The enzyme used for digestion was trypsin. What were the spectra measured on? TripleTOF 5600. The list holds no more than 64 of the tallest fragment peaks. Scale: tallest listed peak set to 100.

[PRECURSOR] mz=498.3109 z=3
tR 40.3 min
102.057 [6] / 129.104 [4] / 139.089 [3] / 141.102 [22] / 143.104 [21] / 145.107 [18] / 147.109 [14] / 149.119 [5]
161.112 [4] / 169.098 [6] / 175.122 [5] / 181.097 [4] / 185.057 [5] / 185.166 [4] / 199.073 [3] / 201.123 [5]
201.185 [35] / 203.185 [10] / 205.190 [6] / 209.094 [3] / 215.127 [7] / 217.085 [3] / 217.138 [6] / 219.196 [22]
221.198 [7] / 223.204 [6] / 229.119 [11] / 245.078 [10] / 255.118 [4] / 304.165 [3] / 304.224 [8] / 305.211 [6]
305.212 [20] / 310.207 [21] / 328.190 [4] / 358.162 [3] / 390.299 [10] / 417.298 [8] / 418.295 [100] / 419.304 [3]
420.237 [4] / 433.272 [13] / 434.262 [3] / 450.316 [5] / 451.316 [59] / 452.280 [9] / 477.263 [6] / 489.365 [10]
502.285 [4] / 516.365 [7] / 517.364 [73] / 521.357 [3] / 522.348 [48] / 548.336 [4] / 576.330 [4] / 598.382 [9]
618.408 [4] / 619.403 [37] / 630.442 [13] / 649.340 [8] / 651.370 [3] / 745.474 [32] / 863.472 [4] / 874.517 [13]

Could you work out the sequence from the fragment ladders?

The precursor at m/z 498.3109 with charge 3+ has a neutral mass of 1491.911 Da.

y ions read from the C-terminal end; the starting point is water plus a proton (19.018):
y1 451.316: +432.298 = K(+304.21)
y2 522.348: +71.032 = A
y3 619.403: +97.055 = P
y5 863.472: +244.069 = a gap consistent with D + E, or M(+15.99) + P
Delta (MH+ - last y): 629.45 = an unresolved gap

b series from the N-terminal end, starting value H+ (1.007):
b1 418.295: +417.288 = L/I with the terminal +304.21
b2 517.364: +99.069 = V
b3 630.442: +113.078 = L/I
b4 745.474: +115.032 = D
b5 874.517: +129.043 = E
Gap between the last b ion and the whole peptide (MH+, less water): 600.39 = an unresolved gap

The matching sequence is (itraq8)-LVIDEPAK(itraq8), which has a calculated mass of 1491.912 Da. The ladders do not distinguish L from I.

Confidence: high
Ions assigned:
451.316 y1
522.348 y2
619.403 y3
310.207 y3^2
863.472 y5
418.295 b1
517.364 b2
630.442 b3
745.474 b4
874.517 b5
390.299 a1
489.365 a2
141.102 PA-28 internal
169.098 PA internal
201.123 ID-28 internal
229.119 ID internal
245.078 DE internal
358.162 IDE internal
305.211 intact tag